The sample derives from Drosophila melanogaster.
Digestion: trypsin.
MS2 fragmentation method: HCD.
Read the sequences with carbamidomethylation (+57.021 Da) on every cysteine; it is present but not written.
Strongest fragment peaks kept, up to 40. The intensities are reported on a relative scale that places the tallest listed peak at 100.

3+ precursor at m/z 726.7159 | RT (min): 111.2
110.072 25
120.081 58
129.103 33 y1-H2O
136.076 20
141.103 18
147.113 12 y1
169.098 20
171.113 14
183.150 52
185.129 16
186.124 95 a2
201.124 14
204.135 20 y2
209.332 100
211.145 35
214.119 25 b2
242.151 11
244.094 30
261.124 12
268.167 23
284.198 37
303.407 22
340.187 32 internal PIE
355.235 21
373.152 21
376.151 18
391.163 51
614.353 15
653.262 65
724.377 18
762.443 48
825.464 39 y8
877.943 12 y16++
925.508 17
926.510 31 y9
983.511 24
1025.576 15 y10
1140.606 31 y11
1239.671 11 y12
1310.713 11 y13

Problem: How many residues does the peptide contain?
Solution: 20 residues in total.

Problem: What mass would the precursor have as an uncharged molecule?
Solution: Evaluating 3 × (m/z − 1.00728) gives 2177.126 Da.

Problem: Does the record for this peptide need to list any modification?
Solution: None to report.

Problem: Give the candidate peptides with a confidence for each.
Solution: NVPIEWEAVDVTPVRGPDGK
Confidence: near certain
Close rivals: -

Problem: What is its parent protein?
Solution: Probable isocitrate dehydrogenase [NAD] subunit alpha, mitochondrial (Idh3a, Q9VWH4), residues 74 to 93.

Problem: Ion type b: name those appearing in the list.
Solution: b2.

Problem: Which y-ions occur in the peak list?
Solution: y1, y2, y8, y9, y10, y11, y12, y13 and y16.